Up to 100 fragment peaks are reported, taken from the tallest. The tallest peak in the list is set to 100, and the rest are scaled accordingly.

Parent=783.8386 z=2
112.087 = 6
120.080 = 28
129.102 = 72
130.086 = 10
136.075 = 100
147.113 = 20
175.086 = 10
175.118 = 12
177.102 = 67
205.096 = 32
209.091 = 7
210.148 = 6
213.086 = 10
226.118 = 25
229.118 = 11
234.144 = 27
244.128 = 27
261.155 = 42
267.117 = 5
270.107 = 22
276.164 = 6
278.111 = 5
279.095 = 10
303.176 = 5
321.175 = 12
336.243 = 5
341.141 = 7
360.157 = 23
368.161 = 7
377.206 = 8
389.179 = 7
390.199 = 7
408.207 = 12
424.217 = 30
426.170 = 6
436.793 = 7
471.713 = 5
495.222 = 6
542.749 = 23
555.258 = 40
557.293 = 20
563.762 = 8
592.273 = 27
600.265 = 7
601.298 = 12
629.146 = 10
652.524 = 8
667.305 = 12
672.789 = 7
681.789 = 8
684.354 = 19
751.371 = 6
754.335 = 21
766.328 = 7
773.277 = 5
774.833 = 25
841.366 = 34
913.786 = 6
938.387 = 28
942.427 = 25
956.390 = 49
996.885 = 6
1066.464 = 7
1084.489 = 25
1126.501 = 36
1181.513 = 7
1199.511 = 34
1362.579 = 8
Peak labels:
y1 147.113
y2 234.144
y3 321.175
y4 408.207
y6 667.305
y7 754.335
y8 841.366
y9 956.390
y10 1084.489
y10 2+ 542.749
y11 1199.511
y11 2+ 600.265
y12 1362.579
y12 2+ 681.789
b2 205.096
b3 368.161
y1-H2O 129.102
y1-NH3 130.086
y4-H2O 390.199
y5-H2O 592.273
y9-H2O 938.387
y10-H2O 1066.464
y11-H2O 1181.513
y12-H2O 2+ 672.789
a2 177.102
parent-H2O 2+ 774.833
DK internal 244.128
YD internal 279.095
Imm-F 120.080
Imm-Y 136.075
Candidate: GFYDKDSSGW[Oxidation]SSSK 0.75; or other 0.25

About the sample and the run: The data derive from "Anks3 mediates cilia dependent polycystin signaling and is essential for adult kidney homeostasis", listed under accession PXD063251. Material from Mus musculus was analysed. Sample conditions: strain: Pkd1 flox/flox; Pax8rtTA; TetOCre; material: primary kidney cell culture; extract: anti-Anks3 immunoprecipitate, 75 kDa gel band. The peptides result from digestion with trypsin. These spectra were measured on Q Exactive Plus.